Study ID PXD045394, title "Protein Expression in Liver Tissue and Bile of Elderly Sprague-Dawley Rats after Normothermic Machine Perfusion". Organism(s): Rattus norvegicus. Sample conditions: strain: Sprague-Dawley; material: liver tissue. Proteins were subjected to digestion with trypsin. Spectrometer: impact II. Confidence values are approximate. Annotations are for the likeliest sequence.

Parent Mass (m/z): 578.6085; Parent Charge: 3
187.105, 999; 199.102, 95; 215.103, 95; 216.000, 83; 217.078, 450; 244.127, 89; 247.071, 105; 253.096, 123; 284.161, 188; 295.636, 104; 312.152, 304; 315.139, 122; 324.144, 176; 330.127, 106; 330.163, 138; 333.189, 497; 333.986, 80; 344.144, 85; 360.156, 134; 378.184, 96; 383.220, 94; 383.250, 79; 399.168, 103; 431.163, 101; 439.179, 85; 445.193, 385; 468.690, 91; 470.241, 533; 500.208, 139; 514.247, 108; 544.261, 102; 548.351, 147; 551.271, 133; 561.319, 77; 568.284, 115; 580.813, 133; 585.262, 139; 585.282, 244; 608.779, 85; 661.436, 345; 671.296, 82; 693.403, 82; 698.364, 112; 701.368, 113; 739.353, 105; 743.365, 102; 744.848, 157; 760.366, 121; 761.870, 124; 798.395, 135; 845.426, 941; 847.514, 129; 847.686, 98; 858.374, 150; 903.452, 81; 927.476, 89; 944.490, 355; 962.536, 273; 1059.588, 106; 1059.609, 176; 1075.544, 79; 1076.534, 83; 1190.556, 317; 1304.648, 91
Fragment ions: 187.105 -> a2+; 845.426 -> y6+; 333.189 -> y2+; 445.193 -> int DTLD; 944.490 -> y7+; 1190.556 -> y9+; 585.282 -> y4+; 330.163 -> int DTL; 360.156 -> int LDM; 760.366 -> y12++; 698.364 -> y5+; 330.127 -> b3+; 544.261 -> b5+; 378.184 -> int MVF; 215.103 -> b2+; 927.476 -> y7-NH3+; 1075.544 -> y8+
Candidate: DVDTLDMVFLDHWK [99%]
Modified residues: none | Monoisotopic mass: 1732.8131 Da | Mass error: -5.4 ppm | Share of listed intensity explained: 42% | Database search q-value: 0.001 | From protein: Catechol O-methyltransferase (Comt, P22734) | Protein positions: 174-187 | Observed mass: 1732.804 Da | Cleavage: one end was not made by the enzyme | Residues whose order the peaks leave open: D1-V2, T4-L5, D11-H12, W13-K14